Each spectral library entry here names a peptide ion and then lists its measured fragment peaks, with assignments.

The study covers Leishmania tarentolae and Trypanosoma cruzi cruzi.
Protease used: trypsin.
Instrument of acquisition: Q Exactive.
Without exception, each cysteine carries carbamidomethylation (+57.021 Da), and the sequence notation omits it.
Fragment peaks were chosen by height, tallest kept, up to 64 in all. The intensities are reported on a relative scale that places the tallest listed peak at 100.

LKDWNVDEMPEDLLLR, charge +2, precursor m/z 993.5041
159.09 (int. 8) <imm. W>
175.12 (int. 32) <y1+>
186.12 (int. 4) <internal NV-CO>
197.17 (int. 5)
199.11 (int. 3)
210.03 (int. 8)
214.12 (int. 4) <internal NV>
225.16 (int. 6) <b2-NH3+>
226.12 (int. 5)
242.15 (int. 6)
242.19 (int. 38) <b2+>
244.13 (int. 5) <internal KD>
254.11 (int. 3)
272.12 (int. 13)
274.12 (int. 10) <internal DW-CO>
284.10 (int. 5)
288.20 (int. 10) <y2+>
301.13 (int. 6) <internal WN>
302.11 (int. 19) <internal DW>
311.17 (int. 12)
329.18 (int. 5)
339.20 (int. 10) <b3-H2O+>
342.13 (int. 3) <internal PED>
357.21 (int. 43) <b3+>
400.20 (int. 4) <internal WNV>
401.29 (int. 10) <y3+>
416.16 (int. 17) <internal DWN>
430.21 (int. 5)
458.20 (int. 17)
487.23 (int. 4)
514.37 (int. 51) <y4+>
515.23 (int. 11) <internal DWNV>
515.30 (int. 11) <a4+>
525.28 (int. 4) <b4-H2O+>
527.22 (int. 8)
543.29 (int. 12) <b4+>
555.22 (int. 5)
568.30 (int. 4) <internal PEDLL>
612.31 (int. 10)
626.30 (int. 6)
629.40 (int. 12) <y5+>
640.31 (int. 14) <b5-NH3+>
657.34 (int. 10) <b5+>
711.38 (int. 4)
728.41 (int. 9) <a6+>
739.38 (int. 7) <b6-NH3+>
756.40 (int. 18) <b6+>
855.49 (int. 99) <y7+>
871.44 (int. 14) <b7+>
936.96 (int. 5) <y15++>
986.53 (int. 48) <y8+>
1000.47 (int. 8) <b8+>
1055.52 (int. 4)
1097.57 (int. 9) <y9-H2O+>
1115.58 (int. 46) <y9+>
1131.51 (int. 12) <b9+>
1230.61 (int. 100) <y10+>
1329.68 (int. 43) <y11+>
1426.69 (int. 7) <y12-NH3+>
1443.72 (int. 47) <y12+>
1472.64 (int. 4) <b12+>
1546.78 (int. 14)
1629.81 (int. 25) <y13+>
1744.83 (int. 39) <y14+>
Posterior probability: 0.99

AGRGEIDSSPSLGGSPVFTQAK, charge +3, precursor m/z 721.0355
157.10 (int. 4) <internal SP-CO>
160.04 (int. 3)
167.08 (int. 10) <internal SP-H2O>
169.13 (int. 5)
176.02 (int. 10)
178.05 (int. 4)
185.09 (int. 8) <internal SP>
194.03 (int. 5)
210.02 (int. 100)
212.04 (int. 6)
218.15 (int. 3) <y2+>
280.16 (int. 4)
293.58 (int. 2)
298.94 (int. 2)
339.97 (int. 5)
346.21 (int. 4) <y3+>
370.36 (int. 2)
395.73 (int. 8) <y7++>
419.19 (int. 3)
447.26 (int. 9) <y4+>
471.42 (int. 2)
476.73 (int. 2) <b10-H2O++>
511.24 (int. 4)
520.24 (int. 6) <b11-H2O++>
557.76 (int. 2)
573.31 (int. 2) <internal PVFTQ>
576.79 (int. 2) <b12-H2O++>
577.29 (int. 2) <y5-NH3+>
594.32 (int. 13) <y5+>
605.29 (int. 3) <b13-H2O++>
628.31 (int. 2)
636.31 (int. 5)
644.34 (int. 3) <internal PVFTQA>
644.85 (int. 3) <y13++>
645.35 (int. 4) <y13++ M+1>
693.39 (int. 4) <y6+>
699.34 (int. 16) <b7+>
768.36 (int. 3) <b8-H2O+>
786.37 (int. 7) <b8+>
790.44 (int. 30) <y7+>
843.40 (int. 3)
845.41 (int. 13) <a9+>
855.39 (int. 16) <b9-H2O+>
873.40 (int. 34) <b9+>
877.48 (int. 4) <y8+>
934.50 (int. 15) <y9+>
973.51 (int. 4) <y10-H2O+>
991.52 (int. 35) <y10+>
1039.48 (int. 14) <b11-H2O+>
1057.49 (int. 14) <b11+>
1104.60 (int. 5) <y11+>
1191.64 (int. 5) <y12+>
1371.66 (int. 3) <b15+>
1706.06 (int. 2)
Posterior probability: 0.99

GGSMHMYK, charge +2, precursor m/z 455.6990
68.54 (int. 16)
68.54 (int. 29)
68.54 (int. 12)
68.55 (int. 14)
68.55 (int. 14)
72.08 (int. 100)
78.97 (int. 9)
84.05 (int. 10)
84.08 (int. 55) <imm. K-NH3>
87.06 (int. 18) <a2+>
97.68 (int. 18)
102.06 (int. 23)
103.30 (int. 9)
104.05 (int. 26) <imm. M>
110.07 (int. 14) <imm. H>
115.05 (int. 16) <b2+>
129.10 (int. 65) <y1-H2O+>
130.09 (int. 27) <y1-NH3+>
147.11 (int. 22) <y1+>
175.12 (int. 9)
269.11 (int. 17)
300.55 (int. 9)
310.18 (int. 19) <y2+>
312.68 (int. 11)
349.86 (int. 10)
357.43 (int. 9)
405.05 (int. 10)
441.22 (int. 16) <y3+>
470.18 (int. 11) <b5+>
522.66 (int. 12)
545.32 (int. 16)
619.28 (int. 11)
639.02 (int. 10)
876.97 (int. 12)
Posterior probability: 0.98

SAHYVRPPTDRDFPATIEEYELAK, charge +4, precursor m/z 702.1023
200.14 (int. 14) <y2-H2O+>
209.10 (int. 13) <internal AH>
210.03 (int. 61)
215.14 (int. 14) <internal TI>
218.15 (int. 100) <y2+>
239.15 (int. 9)
243.13 (int. 10) <internal IE>
247.11 (int. 7)
278.13 (int. 44) <b3-H2O+>
292.45 (int. 8)
293.11 (int. 27) <internal EY>
296.14 (int. 78) <b3+>
301.13 (int. 16) <internal HY>
331.23 (int. 44) <y3+>
357.69 (int. 10) <b6++>
373.87 (int. 9)
426.09 (int. 8)
459.20 (int. 12) <b4+>
460.28 (int. 22) <y4+>
491.96 (int. 8)
550.77 (int. 9)
558.27 (int. 9) <b5+>
623.34 (int. 28) <y5+>
648.30 (int. 8)
662.58 (int. 35) <y22++++>
662.84 (int. 40) <y22++++ M+1>
663.35 (int. 15)
685.34 (int. 14) <b18+++>
698.35 (int. 9) <b12++>
728.36 (int. 17) <b19+++>
729.02 (int. 15)
752.38 (int. 35) <y6+>
773.38 (int. 10)
783.07 (int. 10) <y20+++>
837.42 (int. 40) <y21+++>
856.42 (int. 19)
863.42 (int. 17) <b22+++>
864.41 (int. 11) <y7-NH3+>
881.43 (int. 75) <y7+>
883.78 (int. 19)
892.95 (int. 13)
897.44 (int. 10) <b16-H2O++>
897.93 (int. 18) <b16-NH3++>
906.45 (int. 21) <b16++>
907.44 (int. 12)
944.46 (int. 11)
945.49 (int. 10)
962.98 (int. 10) <b17++>
963.49 (int. 17) <b17++ M+1>
994.51 (int. 22) <y8+>
995.50 (int. 14)
1012.99 (int. 14)
1027.50 (int. 14) <b18++>
1092.03 (int. 28) <b19++>
1095.57 (int. 10) <y9+>
1096.56 (int. 10)
1119.51 (int. 9)
1159.04 (int. 9)
1159.55 (int. 18)
1173.56 (int. 14) <b20++>
1238.08 (int. 11) <b21++>
1238.59 (int. 27) <b21++ M+1>
1325.76 (int. 8)
1918.92 (int. 10)
Posterior probability: 0.99

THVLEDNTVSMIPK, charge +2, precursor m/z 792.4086
110.07 (int. 13) <imm. H>
122.07 (int. 4)
129.10 (int. 14) <y1-H2O+>
130.09 (int. 4) <y1-NH3+>
147.11 (int. 11) <y1+>
158.96 (int. 4)
166.06 (int. 6)
167.09 (int. 11)
178.05 (int. 6)
195.09 (int. 20)
195.99 (int. 4)
210.03 (int. 9)
211.12 (int. 5) <a2+>
222.09 (int. 12)
226.16 (int. 17) <y2-H2O+>
239.09 (int. 5)
239.11 (int. 100) <b2+>
244.17 (int. 85) <y2+>
320.17 (int. 4) <b3-H2O+>
338.18 (int. 57) <b3+>
357.25 (int. 5) <y3+>
451.26 (int. 6) <b4+>
575.32 (int. 4) <y5+>
654.31 (int. 6)
803.17 (int. 4)
910.43 (int. 5) <b8+>
921.31 (int. 5)
954.44 (int. 4)
1060.91 (int. 4)
1078.52 (int. 9) <b10-H2O+>
1096.52 (int. 5) <b10+>
1133.56 (int. 7) <y10+>
1209.57 (int. 6) <b11-H2O+>
1228.59 (int. 4)
1246.63 (int. 15) <y11+>
1340.65 (int. 7) <b12+>
1345.71 (int. 13) <y12+>
Posterior probability: 0.99